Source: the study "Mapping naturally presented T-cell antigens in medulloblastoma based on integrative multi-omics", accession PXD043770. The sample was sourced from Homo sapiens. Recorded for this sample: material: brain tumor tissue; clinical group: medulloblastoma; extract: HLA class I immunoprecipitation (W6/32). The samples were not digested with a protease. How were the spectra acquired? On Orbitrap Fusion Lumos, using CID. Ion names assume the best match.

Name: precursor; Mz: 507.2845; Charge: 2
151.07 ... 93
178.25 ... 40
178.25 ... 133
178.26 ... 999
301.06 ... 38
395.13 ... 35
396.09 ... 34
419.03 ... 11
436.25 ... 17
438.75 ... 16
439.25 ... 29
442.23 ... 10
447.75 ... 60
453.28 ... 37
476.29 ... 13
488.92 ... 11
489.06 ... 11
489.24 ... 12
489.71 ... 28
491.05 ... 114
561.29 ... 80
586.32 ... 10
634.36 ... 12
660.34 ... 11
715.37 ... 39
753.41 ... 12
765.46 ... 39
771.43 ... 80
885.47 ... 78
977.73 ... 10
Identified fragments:
y5: 561.29
y7 +PL: 771.43
y8 +N: 885.47
b4: 453.28
b7 +PSK: 765.46
b8 2+ +E: 447.75
y7-H2O: 753.41
b4-NH3: 436.25
b8-H2O 2+: 438.75
Call: KNPLPSKET
How sure: very strong
Matched intensity: 20%
Bond coverage: 5 of 8
Source protein: Thymosin beta-4 (TMSB4X, P62328)
Protein positions: 26-34
Measured neutral mass: 1012.554 Da
Residues whose order the peaks leave open: P3-L4, P5-K7